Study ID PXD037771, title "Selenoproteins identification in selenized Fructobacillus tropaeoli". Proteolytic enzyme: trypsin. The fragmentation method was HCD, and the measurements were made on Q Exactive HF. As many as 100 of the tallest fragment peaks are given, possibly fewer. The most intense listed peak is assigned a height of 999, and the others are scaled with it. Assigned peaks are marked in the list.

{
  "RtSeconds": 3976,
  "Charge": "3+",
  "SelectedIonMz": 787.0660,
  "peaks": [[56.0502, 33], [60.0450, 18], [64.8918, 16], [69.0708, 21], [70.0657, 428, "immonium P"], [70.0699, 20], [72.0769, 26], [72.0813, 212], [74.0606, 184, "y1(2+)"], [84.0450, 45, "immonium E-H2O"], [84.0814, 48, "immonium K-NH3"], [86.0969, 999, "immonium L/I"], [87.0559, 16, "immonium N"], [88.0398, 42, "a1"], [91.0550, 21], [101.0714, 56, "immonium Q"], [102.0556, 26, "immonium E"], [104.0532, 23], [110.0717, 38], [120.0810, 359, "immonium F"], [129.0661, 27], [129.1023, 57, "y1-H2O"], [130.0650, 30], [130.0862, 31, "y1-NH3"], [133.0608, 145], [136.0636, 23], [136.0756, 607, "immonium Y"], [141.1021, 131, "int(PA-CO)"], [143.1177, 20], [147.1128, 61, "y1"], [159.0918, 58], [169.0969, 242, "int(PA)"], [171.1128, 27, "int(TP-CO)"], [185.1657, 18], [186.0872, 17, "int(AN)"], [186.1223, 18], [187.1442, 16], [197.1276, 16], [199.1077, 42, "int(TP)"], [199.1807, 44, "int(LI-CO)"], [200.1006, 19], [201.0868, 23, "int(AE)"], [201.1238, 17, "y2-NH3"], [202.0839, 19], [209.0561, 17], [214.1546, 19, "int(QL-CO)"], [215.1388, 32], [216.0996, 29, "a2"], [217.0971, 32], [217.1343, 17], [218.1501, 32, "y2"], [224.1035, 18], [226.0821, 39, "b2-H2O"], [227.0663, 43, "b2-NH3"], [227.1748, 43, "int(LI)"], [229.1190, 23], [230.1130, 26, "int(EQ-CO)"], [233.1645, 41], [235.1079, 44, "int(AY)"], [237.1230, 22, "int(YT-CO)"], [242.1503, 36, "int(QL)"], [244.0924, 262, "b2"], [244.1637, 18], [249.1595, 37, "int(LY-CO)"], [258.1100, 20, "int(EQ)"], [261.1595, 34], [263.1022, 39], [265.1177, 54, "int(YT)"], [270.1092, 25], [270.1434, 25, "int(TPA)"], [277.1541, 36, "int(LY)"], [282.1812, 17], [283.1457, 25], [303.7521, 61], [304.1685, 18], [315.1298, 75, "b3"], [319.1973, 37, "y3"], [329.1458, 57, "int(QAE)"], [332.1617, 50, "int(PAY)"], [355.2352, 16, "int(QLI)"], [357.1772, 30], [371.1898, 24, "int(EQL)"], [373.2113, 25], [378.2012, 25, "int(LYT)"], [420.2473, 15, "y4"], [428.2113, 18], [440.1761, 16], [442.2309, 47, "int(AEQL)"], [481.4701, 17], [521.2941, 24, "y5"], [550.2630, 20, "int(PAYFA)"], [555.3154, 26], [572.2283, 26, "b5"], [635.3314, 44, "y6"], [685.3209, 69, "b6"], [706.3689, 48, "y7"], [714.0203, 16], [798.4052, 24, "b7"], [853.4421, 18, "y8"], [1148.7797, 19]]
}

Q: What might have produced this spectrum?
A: DQAEQLILYTPAYFANTTTAK (confidence 99%)

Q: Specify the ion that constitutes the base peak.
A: Identity of m/z 86.0969: immonium L/I - the immonium ion of leucine or isoleucine.

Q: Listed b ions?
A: b2, b3, b5, b6 and b7.